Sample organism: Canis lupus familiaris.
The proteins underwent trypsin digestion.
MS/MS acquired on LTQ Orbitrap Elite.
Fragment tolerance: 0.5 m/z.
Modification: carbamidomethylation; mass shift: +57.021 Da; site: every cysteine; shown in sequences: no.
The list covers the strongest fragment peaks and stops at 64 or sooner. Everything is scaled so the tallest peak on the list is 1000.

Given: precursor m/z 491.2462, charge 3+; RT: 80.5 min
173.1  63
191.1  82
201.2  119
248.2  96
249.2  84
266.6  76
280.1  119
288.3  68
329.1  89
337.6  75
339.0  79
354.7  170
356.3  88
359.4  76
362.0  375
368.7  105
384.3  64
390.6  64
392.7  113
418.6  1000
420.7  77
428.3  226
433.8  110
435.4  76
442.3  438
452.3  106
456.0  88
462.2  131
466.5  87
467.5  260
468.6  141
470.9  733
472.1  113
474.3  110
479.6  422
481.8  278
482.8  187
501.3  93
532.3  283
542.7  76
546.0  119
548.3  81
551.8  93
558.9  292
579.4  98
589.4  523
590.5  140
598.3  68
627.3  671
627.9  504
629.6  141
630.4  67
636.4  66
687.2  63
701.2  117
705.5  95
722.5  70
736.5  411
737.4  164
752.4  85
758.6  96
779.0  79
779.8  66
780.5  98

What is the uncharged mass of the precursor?
That works out to 1470.717 Da: (m/z − 1.00728) × 3.

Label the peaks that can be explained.
288.3 is y2 +LR, 435.4 is y3 +F, 532.3 is y4 +P, 589.4 is y5 +G, 736.5 is y6 +F, 501.3 is y8++ +QH, 558.9 is y9++ +D, 627.3 is y10++ +H, 418.6 is y10+++, 701.2 is y11++ +F, 356.3 is b3 +AFH, 442.3 is b7++, 470.9 is b8++ +G, 368.7 is b6++ or y6++, 590.5 is y5 isotope, 737.4 is y6 isotope

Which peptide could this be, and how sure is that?
AFHDQHFGPFLR
Conf.: 99%
Runners-up: none found

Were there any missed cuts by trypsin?
Zero missed sites.